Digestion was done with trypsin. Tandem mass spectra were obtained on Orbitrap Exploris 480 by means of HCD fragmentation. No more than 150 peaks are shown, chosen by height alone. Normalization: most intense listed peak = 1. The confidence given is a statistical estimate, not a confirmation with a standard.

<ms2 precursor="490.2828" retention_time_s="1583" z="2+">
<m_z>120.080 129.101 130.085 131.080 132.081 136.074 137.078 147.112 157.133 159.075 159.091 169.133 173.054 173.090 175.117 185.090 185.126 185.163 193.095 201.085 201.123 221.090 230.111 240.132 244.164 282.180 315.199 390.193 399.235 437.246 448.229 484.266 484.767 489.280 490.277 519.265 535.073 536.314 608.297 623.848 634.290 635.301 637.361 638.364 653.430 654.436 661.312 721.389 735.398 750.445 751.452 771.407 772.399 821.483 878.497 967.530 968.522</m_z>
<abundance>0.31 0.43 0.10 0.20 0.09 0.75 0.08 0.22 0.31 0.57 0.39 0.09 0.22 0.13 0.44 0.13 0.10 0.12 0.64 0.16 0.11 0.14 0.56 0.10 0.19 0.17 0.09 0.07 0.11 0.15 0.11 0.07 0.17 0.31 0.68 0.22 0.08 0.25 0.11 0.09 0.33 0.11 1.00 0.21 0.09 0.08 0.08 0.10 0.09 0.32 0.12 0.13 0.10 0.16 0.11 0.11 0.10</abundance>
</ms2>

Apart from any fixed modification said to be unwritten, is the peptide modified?
None to report.

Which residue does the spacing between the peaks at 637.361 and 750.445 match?
The distance between the peaks is 113.084, which fits the residue mass of leucine or isoleucine (L/I), 113.084.

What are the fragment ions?
175.117,y1+ +R
437.246,y3+ +VY
536.314,y4+ +V
637.361,y5+ +T
750.445,y6+ +I
821.483,y7+ +A
878.497,y8+ +G
159.075,b2+ +TG
230.111,b3+ +A
131.080,a2+
490.277,precursor++
157.133,internal AI-CO
185.126,internal AI
201.123,internal TV
136.074,immonium Y
137.078,immonium Y isotope
638.364,y5+ isotope
751.452,y6+ isotope

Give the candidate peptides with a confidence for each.
TGAITVVYR (high)

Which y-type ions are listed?
y1, y3, y4, y5, y6, y7 and y8.

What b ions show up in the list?
b2 and b3.

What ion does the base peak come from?
For m/z 637.361, the assignment is y5+: the last 5 residues (TVVYR), charge 1+.